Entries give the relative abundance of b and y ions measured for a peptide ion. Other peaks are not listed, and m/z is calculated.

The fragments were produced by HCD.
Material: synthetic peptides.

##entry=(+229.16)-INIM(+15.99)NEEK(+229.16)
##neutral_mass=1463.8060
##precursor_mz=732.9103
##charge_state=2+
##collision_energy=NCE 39
M/Z           abundance (%) label
=========================================
343.254       83            b1
376.276       62            y1
457.297       100           b2
505.318       33            y2
570.381       32            b3
634.361       13            y3
717.417       3             b4
748.404       22            y4
831.460       35            b5
895.439       2             y5
1008.523      2             y6
1089.545      1             b7
1122.566      2             y7

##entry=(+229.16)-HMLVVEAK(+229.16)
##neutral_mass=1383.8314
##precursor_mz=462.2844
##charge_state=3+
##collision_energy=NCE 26
M/Z           abundance (%) label
=========================================
224.160       3             y2^2
249.638       10            b2^2
288.681       2             y3^2
306.180       61            b3^2
338.216       8             y4^2
355.715       71            b4^2
367.229       15            b1
376.276       42            y1
405.249       13            b5^2
447.313       86            y2
469.770       12            b6^2
498.270       37            b2
576.355       100           y3
611.354       72            b3
675.424       58            y4
710.422       70            b4
774.492       11            y5
809.490       12            b5
938.533       1             b6

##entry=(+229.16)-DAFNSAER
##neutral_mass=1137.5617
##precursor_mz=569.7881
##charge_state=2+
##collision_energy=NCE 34
M/Z           abundance (%) label
=========================================
175.119       100           y1
304.162       3             y2
345.197       42            b1
375.199       3             y3
416.234       18            b2
462.231       7             y4
563.303       20            b3
576.274       6             y5
677.346       23            b4
723.342       12            y6
764.378       25            b5
794.379       42            y7
835.415       29            b6
964.457       41            b7

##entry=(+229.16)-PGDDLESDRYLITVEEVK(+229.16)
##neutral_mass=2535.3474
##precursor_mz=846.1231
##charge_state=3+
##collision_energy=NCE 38
M/Z           abundance (%) label
=========================================
376.276       100           y1
384.244       6             b2
475.344       52            y2
499.271       65            b3
604.387       31            y3
607.796       22            b9^2
614.298       66            b4
689.328       3             b10^2
727.382       15            b5
733.429       35            y4
739.943       58            y10^2
745.870       12            b11^2
797.456       4             y11^2
802.412       10            b12^2
832.498       25            y5
840.972       18            y12^2
852.936       5             b13^2
856.425       28            b6
902.470       3             b14^2
933.545       38            y6
943.457       4             b7
962.035       36            y14^2
966.991       12            b15^2
1019.549      19            y15^2
1031.513      17            b16^2
1046.630      14            y7
1058.484      24            b8
1081.047      8             b17^2
1105.573      5             y17^2
1159.714      6             y8
1322.777      8             y9

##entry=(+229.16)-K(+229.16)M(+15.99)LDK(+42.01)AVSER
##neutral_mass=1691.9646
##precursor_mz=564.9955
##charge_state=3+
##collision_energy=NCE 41
M/Z           abundance (%) label
=========================================
175.119       100           y1
294.218       22            b1^2
304.162       8             y2
367.735       3             b2^2
391.194       16            y3
424.277       1             b3^2
481.791       15            b4^2
490.262       9             y4
561.299       24            y5
566.844       18            b5^2
587.428       5             b1
602.362       18            b6^2
651.896       4             b7^2
695.412       2             b8^2
731.405       76            y6
846.432       15            y7
959.516       10            y8